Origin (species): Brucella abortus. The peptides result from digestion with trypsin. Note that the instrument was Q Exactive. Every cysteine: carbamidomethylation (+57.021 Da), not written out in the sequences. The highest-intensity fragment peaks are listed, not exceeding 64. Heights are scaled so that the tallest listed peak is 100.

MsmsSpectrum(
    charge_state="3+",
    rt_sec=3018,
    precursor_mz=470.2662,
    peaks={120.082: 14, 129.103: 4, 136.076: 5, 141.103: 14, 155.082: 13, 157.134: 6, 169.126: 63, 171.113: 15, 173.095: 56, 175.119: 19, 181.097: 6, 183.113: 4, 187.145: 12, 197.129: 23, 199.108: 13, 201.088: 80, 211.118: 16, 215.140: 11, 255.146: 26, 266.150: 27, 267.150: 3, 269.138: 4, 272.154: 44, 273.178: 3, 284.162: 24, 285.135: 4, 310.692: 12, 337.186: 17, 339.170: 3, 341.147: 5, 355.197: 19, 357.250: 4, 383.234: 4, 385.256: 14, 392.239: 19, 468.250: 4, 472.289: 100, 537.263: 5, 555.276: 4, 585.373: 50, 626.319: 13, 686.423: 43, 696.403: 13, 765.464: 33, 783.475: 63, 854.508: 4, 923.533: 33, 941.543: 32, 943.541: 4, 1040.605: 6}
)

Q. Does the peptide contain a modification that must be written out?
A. Modifications to report: none.

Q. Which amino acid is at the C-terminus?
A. Arginine (R)

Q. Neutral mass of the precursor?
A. Result 1407.777 Da; calc: (m/z − 1.00728) × 3.

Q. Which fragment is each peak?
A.
mz,ion
175.119,y(1)
385.256,y(3)
472.289,y(4)
585.373,y(5)
686.423,y(6)
783.475,y(7)
392.239,y(7)^2
854.508,y(8)
941.543,y(9)
1040.605,y(10)
201.088,b(2)
468.250,b(5)
555.276,b(6)
626.319,b(7)
255.146,y(2)-NH3
765.464,y(7)-H2O
383.234,y(7)-H2O^2
923.533,y(9)-H2O
537.263,b(6)-H2O
173.095,a(2)
171.113,PT-CO internal
181.097,PT-H2O internal
187.145,TI-CO internal
197.129,PV internal
199.108,PT internal
215.140,TI internal
266.150,PVS-H2O internal
284.162,PVS internal
355.197,APVS internal

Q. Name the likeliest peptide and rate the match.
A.
1. AEAPVSAPTISLPR	very high